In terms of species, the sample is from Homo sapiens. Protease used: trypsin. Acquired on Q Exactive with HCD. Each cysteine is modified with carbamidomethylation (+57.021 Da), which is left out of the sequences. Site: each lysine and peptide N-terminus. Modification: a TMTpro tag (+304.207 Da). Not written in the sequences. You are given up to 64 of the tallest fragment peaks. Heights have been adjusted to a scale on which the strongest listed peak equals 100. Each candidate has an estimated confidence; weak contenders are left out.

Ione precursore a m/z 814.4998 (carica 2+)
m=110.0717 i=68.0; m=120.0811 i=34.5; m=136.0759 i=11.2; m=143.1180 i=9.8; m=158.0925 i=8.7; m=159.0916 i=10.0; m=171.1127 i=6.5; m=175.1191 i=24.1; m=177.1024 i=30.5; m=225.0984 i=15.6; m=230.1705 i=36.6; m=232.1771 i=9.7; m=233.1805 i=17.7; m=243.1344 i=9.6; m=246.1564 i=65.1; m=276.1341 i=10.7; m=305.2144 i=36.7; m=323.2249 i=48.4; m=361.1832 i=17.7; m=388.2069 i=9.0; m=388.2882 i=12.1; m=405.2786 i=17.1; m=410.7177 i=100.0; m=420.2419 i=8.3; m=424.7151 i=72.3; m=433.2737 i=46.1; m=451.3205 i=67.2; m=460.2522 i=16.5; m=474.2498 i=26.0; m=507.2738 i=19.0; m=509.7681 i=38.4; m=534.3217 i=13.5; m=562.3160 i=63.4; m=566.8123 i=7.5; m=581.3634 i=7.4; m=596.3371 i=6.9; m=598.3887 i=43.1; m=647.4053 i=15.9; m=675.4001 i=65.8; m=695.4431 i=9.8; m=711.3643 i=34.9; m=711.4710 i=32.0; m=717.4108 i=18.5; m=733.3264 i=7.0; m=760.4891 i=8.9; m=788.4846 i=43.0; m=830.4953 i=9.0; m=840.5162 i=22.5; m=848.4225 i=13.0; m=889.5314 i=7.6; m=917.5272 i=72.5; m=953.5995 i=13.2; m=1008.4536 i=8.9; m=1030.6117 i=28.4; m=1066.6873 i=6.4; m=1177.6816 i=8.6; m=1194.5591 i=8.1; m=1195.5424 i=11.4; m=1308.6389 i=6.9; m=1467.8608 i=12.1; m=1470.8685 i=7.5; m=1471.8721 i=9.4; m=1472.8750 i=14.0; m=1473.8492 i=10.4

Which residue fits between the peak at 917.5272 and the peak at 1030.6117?
Gap: 113.0845 | Match: leucine or isoleucine (L/I) | Residue mass: 113.0841

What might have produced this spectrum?
QELLELFK - 99%

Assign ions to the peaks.
451.3205 y1, 598.3887 y2, 711.4710 y3, 840.5162 y4, 953.5995 y5, 1066.6873 y6, 433.2737 b1, 562.3160 b2, 675.4001 b3, 788.4846 b4, 917.5272 b5, 1030.6117 b6, 1177.6816 b7, 581.3634 y2-NH3, 405.2786 a1, 534.3217 a2, 647.4053 a3, 760.4891 a4, 889.5314 a5, 120.0811 immonium F, 305.2144 cleaved tag

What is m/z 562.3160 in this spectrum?
The peak at m/z 562.3160 is assigned to b2, which represents the first 2 residues (QE), charge 1+.

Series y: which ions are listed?
y1, y2, y3, y4, y5 and y6.

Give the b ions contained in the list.
b1, b2, b3, b4, b5, b6 and b7.

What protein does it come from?
Large subunit GTPase 1 homolog (LSG1, Q9H089), residues 367 to 374.